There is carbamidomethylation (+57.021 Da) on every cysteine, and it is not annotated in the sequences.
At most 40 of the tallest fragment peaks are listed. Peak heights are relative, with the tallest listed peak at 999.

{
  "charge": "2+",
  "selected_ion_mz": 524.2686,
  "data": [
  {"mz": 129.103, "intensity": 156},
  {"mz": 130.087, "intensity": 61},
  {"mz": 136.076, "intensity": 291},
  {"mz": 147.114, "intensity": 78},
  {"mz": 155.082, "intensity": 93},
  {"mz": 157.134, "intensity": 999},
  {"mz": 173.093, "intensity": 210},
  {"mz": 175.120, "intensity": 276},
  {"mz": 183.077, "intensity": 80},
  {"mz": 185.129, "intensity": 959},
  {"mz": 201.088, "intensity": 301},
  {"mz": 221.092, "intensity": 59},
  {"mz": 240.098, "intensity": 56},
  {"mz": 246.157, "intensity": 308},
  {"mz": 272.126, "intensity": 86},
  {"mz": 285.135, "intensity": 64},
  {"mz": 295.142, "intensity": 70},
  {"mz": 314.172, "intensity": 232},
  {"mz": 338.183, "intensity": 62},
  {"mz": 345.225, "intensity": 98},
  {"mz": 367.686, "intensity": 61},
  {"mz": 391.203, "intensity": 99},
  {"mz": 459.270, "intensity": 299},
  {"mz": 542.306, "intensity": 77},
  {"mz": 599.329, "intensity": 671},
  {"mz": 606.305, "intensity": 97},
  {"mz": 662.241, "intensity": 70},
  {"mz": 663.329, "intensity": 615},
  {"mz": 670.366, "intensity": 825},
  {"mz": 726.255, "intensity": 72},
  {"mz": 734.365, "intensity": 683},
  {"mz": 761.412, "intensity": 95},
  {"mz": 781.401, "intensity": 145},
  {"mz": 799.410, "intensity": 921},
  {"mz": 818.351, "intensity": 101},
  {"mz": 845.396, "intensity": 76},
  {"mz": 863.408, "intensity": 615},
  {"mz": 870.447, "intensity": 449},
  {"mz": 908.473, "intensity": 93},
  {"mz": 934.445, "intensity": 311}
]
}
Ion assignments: 157.13 a2, 173.09 int. AE-CO, 175.12 y1, 183.08 int. AE-H2O, 185.13 b2, 201.09 int. AE, 246.16 y2, 272.13 int. AEA, 295.14 y5-NH3++, 314.17 b3, 345.23 y3, 367.69 y7++, 459.27 y4, 542.31 y5-CH4SO, 599.33 y6-CH4SO, 606.31 y5, 663.33 y6, 670.37 y7-CH4SO, 734.37 y7, 799.41 y8-CH4SO, 845.40 y8-H2O, 863.41 y8, 870.45 y9-CH4SO, 934.45 y9
Peptide: LAEAGM(+15.99)NVAR (confidence 0.99)
Formula: C42H74N14O15S; Observed mass: 1046.523 Da; Residues the ladder does not order: none

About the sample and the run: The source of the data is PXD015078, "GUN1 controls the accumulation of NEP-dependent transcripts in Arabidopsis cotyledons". The sample was sourced from Arabidopsis thaliana. Sample details: strain: Col-0; genotype: wild type; material: seedlings (cotyledons); treatment: lincomycin; time: 6 days after sowing; extract: soluble protein fraction. Digestion was done with trypsin. Instrument: Q Exactive.